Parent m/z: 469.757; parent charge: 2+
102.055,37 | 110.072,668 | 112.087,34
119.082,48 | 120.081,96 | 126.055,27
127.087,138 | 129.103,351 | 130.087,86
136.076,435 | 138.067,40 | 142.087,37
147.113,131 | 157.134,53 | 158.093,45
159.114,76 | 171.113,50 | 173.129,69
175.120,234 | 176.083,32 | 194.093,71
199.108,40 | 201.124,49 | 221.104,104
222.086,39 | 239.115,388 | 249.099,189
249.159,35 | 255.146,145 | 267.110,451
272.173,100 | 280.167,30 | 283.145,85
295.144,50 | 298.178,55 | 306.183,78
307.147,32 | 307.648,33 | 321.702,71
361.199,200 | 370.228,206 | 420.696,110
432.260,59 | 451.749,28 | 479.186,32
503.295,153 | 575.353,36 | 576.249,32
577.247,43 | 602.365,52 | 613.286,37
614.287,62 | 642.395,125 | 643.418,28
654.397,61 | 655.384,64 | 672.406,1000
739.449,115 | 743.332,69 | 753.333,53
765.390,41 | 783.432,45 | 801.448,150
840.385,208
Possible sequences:
1. HEPSLLSR	0.99
Cleavages seen: 4 of 7 | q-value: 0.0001 | Protein match: Uncharacterized protein (A0A8R2AM72) | Location: 585-592 | Precursor neutral mass: 937.499 Da | Order not fixed by the main ion series: S4-S7
What each peak is:
mz,ion
102.055,imm(E)
110.072,imm(H)
112.087,imm(R-NH3)
158.093,y1-NH3
173.129,internal SL-CO
175.120,y1
201.124,internal SL
239.115,a2
249.099,b2-H2O
267.110,b2
280.167,internal PSL-H2O
298.178,internal PSL
575.353,y5
654.397,y6-H2O
655.384,y6-NH3
672.406,y6
783.432,y7-H2O
801.448,y7

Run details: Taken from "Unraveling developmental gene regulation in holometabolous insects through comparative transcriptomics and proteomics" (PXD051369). Taxonomy: Bombyx mori. Sample conditions: material: whole animal; time: pupa, day 3 post-pupation; stage: pupa. The digest was prepared with trypsin. Tandem mass spectra were obtained on Orbitrap Exploris 480 by means of HCD fragmentation.